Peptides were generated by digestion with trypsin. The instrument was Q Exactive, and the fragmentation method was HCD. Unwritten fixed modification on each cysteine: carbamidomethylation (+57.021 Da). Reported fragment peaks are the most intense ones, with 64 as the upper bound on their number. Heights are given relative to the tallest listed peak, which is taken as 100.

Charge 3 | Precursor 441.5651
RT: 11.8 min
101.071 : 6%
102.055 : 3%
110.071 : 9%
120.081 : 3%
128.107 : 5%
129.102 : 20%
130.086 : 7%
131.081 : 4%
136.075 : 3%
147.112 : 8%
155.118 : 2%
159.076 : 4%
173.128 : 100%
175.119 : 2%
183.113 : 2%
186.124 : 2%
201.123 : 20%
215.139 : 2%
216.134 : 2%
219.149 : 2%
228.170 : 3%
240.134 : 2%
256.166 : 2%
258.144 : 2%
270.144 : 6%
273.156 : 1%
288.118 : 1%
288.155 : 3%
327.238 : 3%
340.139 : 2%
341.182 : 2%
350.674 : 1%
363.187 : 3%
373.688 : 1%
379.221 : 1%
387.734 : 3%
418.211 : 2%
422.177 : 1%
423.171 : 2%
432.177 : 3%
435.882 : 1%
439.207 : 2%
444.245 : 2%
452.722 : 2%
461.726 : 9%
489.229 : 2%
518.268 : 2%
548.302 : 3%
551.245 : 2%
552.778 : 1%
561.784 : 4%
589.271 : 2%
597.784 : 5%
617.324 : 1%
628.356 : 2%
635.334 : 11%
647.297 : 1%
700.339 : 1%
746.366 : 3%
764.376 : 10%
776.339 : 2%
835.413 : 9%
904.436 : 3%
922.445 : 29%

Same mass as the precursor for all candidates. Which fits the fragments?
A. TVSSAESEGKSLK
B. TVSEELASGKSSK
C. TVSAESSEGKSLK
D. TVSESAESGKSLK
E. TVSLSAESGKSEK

TVSLSAESGKSEK (E). b and y ion matches: 5 for A, 5 for B, 5 for C, 5 for D and 13 for E.

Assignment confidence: secure, 99%
Fragment matches:
102.055 immonium E
129.102 y1-H2O
130.086 y1-NH3
131.081 internal SA-CO
147.112 y1
159.076 internal SA
173.128 a2
183.113 b2-H2O
186.124 internal GK
201.123 b2
216.134 internal KS
258.144 y2-H2O
270.144 b3-H2O
273.156 internal SGK
288.118 internal SAE
288.155 b3
363.187 y3
373.688 y7-H2O^2+
418.211 y8^2+
452.722 y9-H2O^2+
461.726 y9^2+
518.268 y10^2+
548.302 y5
552.778 y11-H2O^2+
561.784 y11^2+
617.324 y6-H2O
635.334 y6
746.366 y7-H2O
764.376 y7
835.413 y8
904.436 y9-H2O
922.445 y9